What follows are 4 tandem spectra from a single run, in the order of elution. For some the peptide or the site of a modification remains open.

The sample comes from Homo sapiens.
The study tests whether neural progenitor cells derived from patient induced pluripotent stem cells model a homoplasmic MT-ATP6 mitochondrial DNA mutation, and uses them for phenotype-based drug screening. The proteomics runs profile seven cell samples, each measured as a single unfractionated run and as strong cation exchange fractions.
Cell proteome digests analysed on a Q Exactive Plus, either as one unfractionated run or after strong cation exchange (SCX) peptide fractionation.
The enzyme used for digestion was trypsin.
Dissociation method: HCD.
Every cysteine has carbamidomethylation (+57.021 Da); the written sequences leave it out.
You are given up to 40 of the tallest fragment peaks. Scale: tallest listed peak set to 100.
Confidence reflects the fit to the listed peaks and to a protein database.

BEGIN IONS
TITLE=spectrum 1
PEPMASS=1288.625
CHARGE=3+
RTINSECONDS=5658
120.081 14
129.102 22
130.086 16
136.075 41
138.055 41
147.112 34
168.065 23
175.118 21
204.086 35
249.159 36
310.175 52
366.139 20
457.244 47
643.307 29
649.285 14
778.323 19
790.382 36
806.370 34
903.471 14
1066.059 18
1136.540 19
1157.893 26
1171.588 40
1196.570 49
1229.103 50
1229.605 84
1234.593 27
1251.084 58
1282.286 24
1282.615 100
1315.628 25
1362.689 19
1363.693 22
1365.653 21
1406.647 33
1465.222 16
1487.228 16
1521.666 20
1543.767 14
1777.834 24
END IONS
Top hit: YIDQEELNKTKPIWTRNPDDITQEEYGEFYK picked at isotope +1 (confidence 80%) / YIDQEELN(deam)KTKPIWTRNPDDITQEEYGEFYK (confidence 10%)
Deamidation and a 13C precursor both add about 1 Da.
Identified fragments, taking the likeliest candidate: 120.081 = immonium F | 129.102 = y1-H2O | 130.086 = y1-NH3 | 136.075 = immonium Y | 147.112 = y1 | 249.159 = a2 | 310.175 = y2 | 457.244 = y3 | 643.307 = y5 | 649.285 = b5 | 778.323 = b6 | 806.370 = y6 | 1157.893 = y28+++ | 1171.588 = b19++ | 1229.103 = b20++ | 1229.605 = b20++ 13C | 1234.593 = b10 | 1251.084 = y20++ | 1282.286 = parent-H2O+++ | 1282.615 = parent-NH3+++ | 1362.689 = b11 | 1363.693 = b11 13C | 1365.653 = y22++ | 1406.647 = y11 | 1521.666 = y12

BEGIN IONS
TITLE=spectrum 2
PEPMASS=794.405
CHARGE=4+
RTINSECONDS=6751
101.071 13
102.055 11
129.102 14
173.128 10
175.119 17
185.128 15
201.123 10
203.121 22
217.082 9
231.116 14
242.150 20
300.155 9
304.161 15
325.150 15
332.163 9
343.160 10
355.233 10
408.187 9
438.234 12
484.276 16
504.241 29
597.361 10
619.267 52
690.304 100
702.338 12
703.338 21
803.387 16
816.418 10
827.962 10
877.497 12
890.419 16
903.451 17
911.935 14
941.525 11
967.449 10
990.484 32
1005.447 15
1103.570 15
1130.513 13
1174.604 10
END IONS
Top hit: MVTLLKEKNDLQLQVQSEADSLADAEER picked at isotope +1 (confidence 90%)
Modified residues: none; Bonds covered: 13 of 27
Identified fragments: 101.071 = immonium Q | 102.055 = immonium E | 173.128 = int VT-CO | 175.119 = y1 | 185.128 = int LA | 201.123 = int VT | 203.121 = a2 | 217.082 = int SE | 231.116 = b2 | 242.150 = int LQ | 300.155 = int LAD | 304.161 = y2 | 332.163 = b3 | 343.160 = int NDL | 355.233 = int LQL | 504.241 = y4 | 619.267 = y5 | 690.304 = y6 | 803.387 = y7 | 827.962 = b14++ | 877.497 = b15++ | 890.419 = y8 | 941.525 = b16++ | 1005.447 = y9

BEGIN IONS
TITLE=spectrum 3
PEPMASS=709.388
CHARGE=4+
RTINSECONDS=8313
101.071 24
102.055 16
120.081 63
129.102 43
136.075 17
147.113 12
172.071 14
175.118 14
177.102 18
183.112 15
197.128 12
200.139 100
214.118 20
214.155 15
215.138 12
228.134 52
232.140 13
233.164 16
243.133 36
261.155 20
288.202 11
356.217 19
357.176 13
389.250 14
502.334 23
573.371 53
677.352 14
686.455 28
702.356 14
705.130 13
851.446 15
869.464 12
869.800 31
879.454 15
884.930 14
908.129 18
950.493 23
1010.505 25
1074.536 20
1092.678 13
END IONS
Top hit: NLEQTVKDLQHRLDEAEQLALKGGK picked at isotope +1 (confidence 90%)
Modified residues: none; Bonds covered: 9 of 24
Identified fragments: 101.071 = immonium Q | 102.055 = immonium E | 129.102 = y1-H2O | 147.113 = y1 | 200.139 = a2 | 215.138 = int LE-CO | 228.134 = b2 | 243.133 = int LE | 261.155 = y3 | 357.176 = b3 | 389.250 = y4 | 502.334 = y5 | 573.371 = y6 | 686.455 = y7 | 869.464 = y23+++ | 869.800 = y23+++ 13C | 1010.505 = b17++ | 1074.536 = b18++

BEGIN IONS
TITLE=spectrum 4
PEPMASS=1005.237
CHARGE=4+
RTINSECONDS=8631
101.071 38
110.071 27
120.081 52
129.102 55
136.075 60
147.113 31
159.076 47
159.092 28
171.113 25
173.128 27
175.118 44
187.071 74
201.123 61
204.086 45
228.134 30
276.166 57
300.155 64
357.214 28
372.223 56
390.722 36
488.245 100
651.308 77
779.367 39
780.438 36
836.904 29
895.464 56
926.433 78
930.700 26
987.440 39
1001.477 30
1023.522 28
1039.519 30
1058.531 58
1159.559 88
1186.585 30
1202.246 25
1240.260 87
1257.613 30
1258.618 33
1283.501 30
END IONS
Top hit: DAINQGMDEELERDEKVFLLGEEVAQYDGAYKVSR picked at isotope +1 (confidence 80%)
Identified fragments: 101.071 = immonium Q | 120.081 = immonium F | 136.075 = immonium Y | 159.076 = a2 | 175.118 = y1 | 187.071 = b2 | 300.155 = b3 | 357.214 = int EKV | 390.722 = y7++ | 780.438 = y7 | 895.464 = y8 | 1058.531 = y9 | 1186.585 = y10 | 1257.613 = y11 | 1258.618 = y11 13C